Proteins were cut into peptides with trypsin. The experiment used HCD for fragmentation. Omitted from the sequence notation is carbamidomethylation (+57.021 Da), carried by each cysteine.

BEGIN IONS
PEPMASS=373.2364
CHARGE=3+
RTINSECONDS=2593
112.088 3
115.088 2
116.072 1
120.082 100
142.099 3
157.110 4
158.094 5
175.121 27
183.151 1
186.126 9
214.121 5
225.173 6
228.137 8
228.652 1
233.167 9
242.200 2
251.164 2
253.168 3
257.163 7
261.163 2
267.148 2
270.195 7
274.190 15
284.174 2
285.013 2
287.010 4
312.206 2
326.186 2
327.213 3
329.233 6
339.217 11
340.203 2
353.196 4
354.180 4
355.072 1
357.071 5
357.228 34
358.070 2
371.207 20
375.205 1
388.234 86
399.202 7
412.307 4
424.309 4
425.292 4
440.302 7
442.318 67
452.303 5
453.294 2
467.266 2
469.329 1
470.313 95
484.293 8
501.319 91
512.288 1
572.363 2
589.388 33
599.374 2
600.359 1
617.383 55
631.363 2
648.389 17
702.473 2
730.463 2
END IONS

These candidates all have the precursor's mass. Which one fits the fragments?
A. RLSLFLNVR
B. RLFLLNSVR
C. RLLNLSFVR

The peptide is RLSLFLNVR (A). Matches among the b and y ions: 11 for A, 3 for B and 3 for C.

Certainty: 99%
Ions assigned: imm R-NH3 = 112.088, imm F = 120.082, y1-H2O = 157.110, y1-NH3 = 158.094, y1 = 175.121, internal NV-CO = 186.126, internal NV = 214.121, internal LN = 228.137, internal LF-CO = 233.167, a2 = 242.200, y4²⁺ = 251.164, b2-NH3 = 253.168, y2-NH3 = 257.163, internal LF = 261.163, b2 = 270.195, y2 = 274.190, a3 = 329.233, b3-H2O = 339.217, b3-NH3 = 340.203, b3 = 357.228, y3-NH3 = 371.207, internal FLN = 375.205, y3 = 388.234, a4 = 442.318, b4-H2O = 452.303, b4 = 470.313, y4-NH3 = 484.293, y4 = 501.319, a5 = 589.388, b5-H2O = 599.374, b5-NH3 = 600.359, b5 = 617.383, y5-NH3 = 631.363, y5 = 648.389, a6 = 702.473, b6 = 730.463